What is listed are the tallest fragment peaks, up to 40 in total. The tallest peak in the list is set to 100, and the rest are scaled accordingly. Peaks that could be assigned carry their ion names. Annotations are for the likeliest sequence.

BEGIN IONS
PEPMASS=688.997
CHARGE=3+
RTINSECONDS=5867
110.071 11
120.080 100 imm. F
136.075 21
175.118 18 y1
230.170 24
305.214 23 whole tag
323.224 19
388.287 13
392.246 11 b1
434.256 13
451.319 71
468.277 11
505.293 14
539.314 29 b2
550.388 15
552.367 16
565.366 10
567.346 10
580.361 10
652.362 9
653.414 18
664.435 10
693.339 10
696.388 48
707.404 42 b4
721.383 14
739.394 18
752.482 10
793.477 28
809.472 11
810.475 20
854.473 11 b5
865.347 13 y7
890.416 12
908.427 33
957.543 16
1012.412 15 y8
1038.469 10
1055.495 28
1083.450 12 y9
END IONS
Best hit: [+304.2071]-SFPAFQAFC[+57.0215]ETQGDR
Confidence: 99%
Modifications: a TMTpro tag on the N-terminus and carbamidomethylation on C9
From protein: Exosome complex component 10 (Exosc10, P56960)
Position in protein: 65-79
Organism: Mus musculus
Neutral mass: 2063.969 Da
Order taken from the database: P3-A4, C9-D14

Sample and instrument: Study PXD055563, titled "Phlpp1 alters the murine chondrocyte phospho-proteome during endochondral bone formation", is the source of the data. Origin (species): Mus musculus. The sample: material: chondrocytes; extract: total protein (unenriched); fraction: 09. Protease for the digest: trypsin. Spectrometer: Orbitrap Fusion Lumos.